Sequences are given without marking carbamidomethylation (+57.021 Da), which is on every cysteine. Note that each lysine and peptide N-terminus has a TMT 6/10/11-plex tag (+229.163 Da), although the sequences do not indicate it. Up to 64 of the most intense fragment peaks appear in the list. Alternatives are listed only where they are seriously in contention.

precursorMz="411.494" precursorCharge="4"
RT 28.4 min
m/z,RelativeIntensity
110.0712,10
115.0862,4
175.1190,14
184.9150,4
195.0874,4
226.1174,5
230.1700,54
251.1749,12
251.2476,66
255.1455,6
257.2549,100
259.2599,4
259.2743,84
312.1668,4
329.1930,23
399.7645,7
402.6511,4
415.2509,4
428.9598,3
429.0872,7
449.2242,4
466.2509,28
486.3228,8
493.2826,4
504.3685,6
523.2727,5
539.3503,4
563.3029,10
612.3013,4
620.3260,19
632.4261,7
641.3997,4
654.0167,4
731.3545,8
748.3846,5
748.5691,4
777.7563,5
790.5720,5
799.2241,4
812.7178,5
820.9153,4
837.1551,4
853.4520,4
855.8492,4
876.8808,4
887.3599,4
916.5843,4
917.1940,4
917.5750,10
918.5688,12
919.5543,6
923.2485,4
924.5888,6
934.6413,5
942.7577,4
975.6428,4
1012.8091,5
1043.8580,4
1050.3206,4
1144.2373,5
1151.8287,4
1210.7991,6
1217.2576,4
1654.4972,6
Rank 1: GKPGPQGPHGPR 99%
Calculated mass: 1641.9469 Da
Matched intensity: 28%
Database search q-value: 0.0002
Fragment ions: {"175.1190": "y1", "329.1930": "y3", "466.2509": "y4", "563.3029": "y5", "620.3260": "y6", "748.3846": "y7", "399.7645": "b4 2+", "255.1455": "y2-NH3", "312.1668": "y3-NH3", "449.2242": "y4-NH3", "731.3545": "y7-NH3", "110.0712": "immonium H", "230.1700": "intact tag"}

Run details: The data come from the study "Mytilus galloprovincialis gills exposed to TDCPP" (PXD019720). The sample is from Mytilus galloprovincialis. Conditions of this sample: run type: fraction series; material: gills; mixed conditions: control, solvent control (acetone) and TDCPP 10 µg/L at 7 and 28 days; extract: high pH reversed-phase peptide fraction; fraction: fraction 7. The enzyme used for digestion was trypsin. The instrument in this experiment was LTQ Orbitrap Elite.